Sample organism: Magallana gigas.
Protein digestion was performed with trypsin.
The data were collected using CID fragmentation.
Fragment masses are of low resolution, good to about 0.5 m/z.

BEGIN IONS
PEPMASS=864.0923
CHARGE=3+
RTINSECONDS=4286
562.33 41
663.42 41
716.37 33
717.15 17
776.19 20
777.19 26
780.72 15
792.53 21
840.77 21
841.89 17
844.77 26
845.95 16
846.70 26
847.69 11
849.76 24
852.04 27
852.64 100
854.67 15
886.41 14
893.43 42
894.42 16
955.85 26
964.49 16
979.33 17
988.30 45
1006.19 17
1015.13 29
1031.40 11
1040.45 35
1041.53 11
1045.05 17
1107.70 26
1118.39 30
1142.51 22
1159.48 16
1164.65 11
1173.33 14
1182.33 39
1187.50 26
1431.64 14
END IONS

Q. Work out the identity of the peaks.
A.
  562.33 y5
  663.42 y6
  716.37 y12(2+)
  776.19 b13(2+)
  780.72 y13(2+)
  792.53 y7
  844.77 y14(2+)
  849.76 b14(2+)
  893.43 y8
  894.42 y8 13C
  964.49 b16(2+)
  988.30 y17(2+)
  1006.19 b17-H2O(2+)
  1015.13 b17(2+)
  1031.40 b9
  1040.45 y9
  1041.53 y9 13C
  1107.70 b19(2+)
  1118.39 y19(2+)
  1159.48 b10
  1173.33 y20-H2O(2+)
  1182.33 y20(2+)
  1187.50 y10
  1431.64 y12

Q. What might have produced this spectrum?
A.
- QVQFIDATKQPFFFTETGQSDR - confident

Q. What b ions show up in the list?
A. b9, b10, b13, b14, b16, b17 and b19.

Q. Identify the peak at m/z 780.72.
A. The peak at m/z 780.72 is assigned to y13(2+), which represents the last 13 residues (QPFFFTETGQSDR), charge 2+.

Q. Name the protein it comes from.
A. Metabotropic glutamate receptor 3 (CGI_10001665, K1RWX7), residues 1915 to 1936.